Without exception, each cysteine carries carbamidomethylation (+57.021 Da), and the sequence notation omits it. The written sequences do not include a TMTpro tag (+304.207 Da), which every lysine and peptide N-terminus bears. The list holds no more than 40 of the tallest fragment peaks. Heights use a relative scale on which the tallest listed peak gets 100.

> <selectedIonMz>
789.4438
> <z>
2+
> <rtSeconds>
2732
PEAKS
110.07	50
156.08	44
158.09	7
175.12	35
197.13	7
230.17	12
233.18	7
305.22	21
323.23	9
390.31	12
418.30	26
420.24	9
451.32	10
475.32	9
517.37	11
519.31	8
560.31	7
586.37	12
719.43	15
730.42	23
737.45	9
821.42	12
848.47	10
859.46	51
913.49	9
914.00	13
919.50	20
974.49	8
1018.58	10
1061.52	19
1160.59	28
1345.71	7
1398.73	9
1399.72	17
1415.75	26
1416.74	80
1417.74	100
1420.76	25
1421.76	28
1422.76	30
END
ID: LVSDEAVTNGLR
Estimated confidence: 0.99
Modifications: only the fixed ones
Precursor mass error: -0.9 ppm
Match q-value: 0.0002
Observed mass: 1576.873 Da
Order taken from the database: T8-L11
Matched peaks: 859.46 -> y8+ | 175.12 -> y1+ | 1160.59 -> y11+ | 418.30 -> b1+ | 730.42 -> y7+ | 305.22 -> intact tag | 919.50 -> b6+ | 1061.52 -> y10+ | 719.43 -> b4+ | 390.31 -> a1+ | 517.37 -> b2+ | 848.47 -> b5+ | 1018.58 -> b7+ | 974.49 -> y9+ | 158.09 -> y1-NH3+ | 560.31 -> y5+

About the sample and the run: Sample source (organism): Homo sapiens. The digestion used trypsin. Fragmentation by HCD.